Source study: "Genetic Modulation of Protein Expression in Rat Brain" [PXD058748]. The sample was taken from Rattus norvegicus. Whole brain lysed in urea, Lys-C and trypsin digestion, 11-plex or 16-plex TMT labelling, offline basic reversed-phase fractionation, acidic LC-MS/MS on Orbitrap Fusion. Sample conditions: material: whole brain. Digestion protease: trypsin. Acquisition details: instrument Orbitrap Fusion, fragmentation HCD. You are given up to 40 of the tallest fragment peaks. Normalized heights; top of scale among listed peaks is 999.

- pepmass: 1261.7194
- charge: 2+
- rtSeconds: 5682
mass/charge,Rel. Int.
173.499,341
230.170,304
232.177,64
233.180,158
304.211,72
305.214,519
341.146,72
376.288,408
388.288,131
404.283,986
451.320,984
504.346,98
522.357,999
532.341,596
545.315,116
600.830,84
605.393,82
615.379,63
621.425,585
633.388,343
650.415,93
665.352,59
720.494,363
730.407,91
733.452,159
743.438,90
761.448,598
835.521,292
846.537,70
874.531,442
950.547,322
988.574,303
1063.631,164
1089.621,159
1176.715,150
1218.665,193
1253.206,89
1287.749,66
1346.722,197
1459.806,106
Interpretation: (tmtpro)-VQTQLNTEQLIDDVVAK(tmtpro) (99%)
Modifications: a TMTpro tag on the N-terminus and a TMTpro tag on K17; Monoisotopic mass: 2521.4249 Da; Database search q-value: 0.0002; Observed mass: 2521.424 Da
Peak annotations: 305.214: tag ion, 376.288: a1, 404.283: b1, 451.320: y1, 504.346: a2, 522.357: y2, 532.341: b2, 605.393: a3, 615.379: b3-H2O, 621.425: y3, 633.388: b3, 720.494: y4, 733.452: a4, 743.438: b4-H2O, 761.448: b4, 835.521: y5, 846.537: a5, 874.531: b5, 950.547: y6, 988.574: b6, 1063.631: y7, 1089.621: b7, 1176.715: y8, 1218.665: b8, 1253.206: precursor-NH3++, 1287.749: y9-NH3, 1346.722: b9, 1459.806: b10